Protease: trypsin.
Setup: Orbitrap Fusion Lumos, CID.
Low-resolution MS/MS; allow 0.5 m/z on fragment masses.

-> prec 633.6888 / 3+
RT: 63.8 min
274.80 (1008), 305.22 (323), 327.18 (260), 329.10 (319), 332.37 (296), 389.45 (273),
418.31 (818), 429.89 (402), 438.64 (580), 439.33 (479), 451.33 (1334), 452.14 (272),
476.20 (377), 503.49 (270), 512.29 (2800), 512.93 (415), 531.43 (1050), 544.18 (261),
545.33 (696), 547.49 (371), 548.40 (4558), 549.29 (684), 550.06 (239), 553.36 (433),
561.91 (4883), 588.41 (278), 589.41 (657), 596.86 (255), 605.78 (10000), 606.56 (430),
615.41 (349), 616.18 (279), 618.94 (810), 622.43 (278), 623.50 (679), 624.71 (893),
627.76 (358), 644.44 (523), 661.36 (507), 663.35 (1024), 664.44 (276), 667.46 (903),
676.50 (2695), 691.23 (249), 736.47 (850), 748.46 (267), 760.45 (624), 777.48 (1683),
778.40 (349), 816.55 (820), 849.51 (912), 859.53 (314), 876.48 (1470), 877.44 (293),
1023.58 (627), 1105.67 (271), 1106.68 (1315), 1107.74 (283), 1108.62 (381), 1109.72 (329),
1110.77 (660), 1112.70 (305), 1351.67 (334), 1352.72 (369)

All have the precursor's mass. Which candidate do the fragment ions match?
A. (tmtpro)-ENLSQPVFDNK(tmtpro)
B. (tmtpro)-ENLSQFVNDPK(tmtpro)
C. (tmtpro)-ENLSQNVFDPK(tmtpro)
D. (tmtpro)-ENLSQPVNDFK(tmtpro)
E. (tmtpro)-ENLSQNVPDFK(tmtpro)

Best fit: B

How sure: high
Fragment assignments:
b7^2	561.91
y2	548.40
y6^2 or b6^2	512.29
y9^2 or b9^2	676.50
y4	777.48
y5 or b5	876.48
y1	451.33
y2-NH3 or b2-NH3	531.43
y3	663.35
y2^2 or b2^2	274.80
b9-H2O^2 or y9-H2O^2	667.46
b8^2	618.94
y2 iso1	549.29
y4-NH3	760.45
b3-NH3	644.44
b3	661.36
y4 iso1	778.40
y3 iso1	664.44
y1 iso1	452.14
b4	748.46